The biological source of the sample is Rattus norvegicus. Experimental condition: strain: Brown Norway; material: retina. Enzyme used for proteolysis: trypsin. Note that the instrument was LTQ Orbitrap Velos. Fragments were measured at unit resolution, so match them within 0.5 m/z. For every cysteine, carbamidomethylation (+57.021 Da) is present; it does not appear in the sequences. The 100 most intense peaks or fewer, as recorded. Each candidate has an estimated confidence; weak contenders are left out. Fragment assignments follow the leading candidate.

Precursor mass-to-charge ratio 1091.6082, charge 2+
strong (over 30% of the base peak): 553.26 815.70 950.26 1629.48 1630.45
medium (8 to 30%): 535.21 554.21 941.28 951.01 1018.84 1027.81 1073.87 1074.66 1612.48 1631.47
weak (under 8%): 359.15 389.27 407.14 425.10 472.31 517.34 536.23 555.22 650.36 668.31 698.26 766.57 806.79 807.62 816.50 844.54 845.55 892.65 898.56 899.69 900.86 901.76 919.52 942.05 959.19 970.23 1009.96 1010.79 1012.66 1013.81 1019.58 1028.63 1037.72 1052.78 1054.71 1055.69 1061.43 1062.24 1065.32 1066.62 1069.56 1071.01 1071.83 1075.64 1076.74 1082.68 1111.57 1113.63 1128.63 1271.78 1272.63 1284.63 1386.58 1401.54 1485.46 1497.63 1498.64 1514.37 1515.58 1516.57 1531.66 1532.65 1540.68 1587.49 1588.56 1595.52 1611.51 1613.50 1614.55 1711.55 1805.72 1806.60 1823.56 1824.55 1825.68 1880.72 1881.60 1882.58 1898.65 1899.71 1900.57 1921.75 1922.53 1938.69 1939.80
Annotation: 359.15 b3; 535.21 y5-H2O; 536.23 y5-H2O isotope; 553.26 y5; 554.21 y5 isotope; 815.70 b14++; 941.28 b17-NH3++ or b17-H2O++; 950.26 b17++; 1018.84 b18++; 1082.68 precursor-H2O++; 1128.63 y10; 1612.48 b14-NH3; 1613.50 b14-NH3 isotope; 1629.48 b14; 1630.45 b14 isotope
Hits: {"RSDILLSLRPLHIDGPDHK": 0.99}
Formula: C96H160N30O28 | Error: +0.0 ppm | Share of listed intensity explained: 61% | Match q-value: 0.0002 | Protein: Beta-crystallin B3 (Crybb3, P02524) | Location: 97-115 | Protein's organism: Rattus norvegicus | Observed mass: 2181.202 Da